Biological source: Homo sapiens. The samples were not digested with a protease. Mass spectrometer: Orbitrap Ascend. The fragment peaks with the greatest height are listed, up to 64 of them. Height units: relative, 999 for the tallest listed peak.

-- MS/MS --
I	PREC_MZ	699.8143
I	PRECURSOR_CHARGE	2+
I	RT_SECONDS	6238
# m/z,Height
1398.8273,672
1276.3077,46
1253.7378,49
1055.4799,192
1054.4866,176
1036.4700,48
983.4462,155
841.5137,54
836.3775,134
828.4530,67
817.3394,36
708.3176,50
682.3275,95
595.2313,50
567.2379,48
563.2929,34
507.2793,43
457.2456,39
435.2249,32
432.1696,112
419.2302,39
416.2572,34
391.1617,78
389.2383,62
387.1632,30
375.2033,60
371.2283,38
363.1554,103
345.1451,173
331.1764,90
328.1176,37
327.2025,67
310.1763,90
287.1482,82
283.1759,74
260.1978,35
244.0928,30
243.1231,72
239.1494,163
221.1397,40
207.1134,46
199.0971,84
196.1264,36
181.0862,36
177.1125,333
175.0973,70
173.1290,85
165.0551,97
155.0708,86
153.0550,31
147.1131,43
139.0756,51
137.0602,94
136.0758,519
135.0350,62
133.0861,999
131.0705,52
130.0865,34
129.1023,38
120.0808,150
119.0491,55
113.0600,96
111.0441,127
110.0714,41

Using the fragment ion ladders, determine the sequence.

Precursor record: m/z 699.8143 | charge 2+ | neutral mass 1397.614 Da.

The b ladder begins at 1.007 (a proton) and is read from the N-terminus:
b 432.1696: +431.1623 = an open gap
b 595.2313: +163.0617 = Y
b 708.3176: +113.0863 = L/I
b 836.3775: +128.0599 = Q
b 983.4462: +147.0687 = F
b 1054.4866: +71.0404 = A
From the final b ion to the whole peptide (MH+ minus water): 326.12 = a mass that would fit Y + Y

Combined: [gap 431.1623]YLQFA[gap 326.12]. These steps give only the mass of each gap. Leu and Ile weigh the same, so both are written L.

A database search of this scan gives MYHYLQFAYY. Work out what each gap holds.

The gap of 431.1623 is MYH, calculated 431.163.
The gap of 326.12 is YY, calculated 326.127.
Whole peptide: calculated 1397.611 Da, measured 1397.614.

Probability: 99%
Assigned peaks:
immonium Y: 136.08
b8: 1054.49
y2: 345.15
b7: 983.45
immonium F: 120.08
b6: 836.38
b3: 432.17
b5: 708.32
b4: 595.23
b8-H2O: 1036.47
a4: 567.24
immonium H: 110.07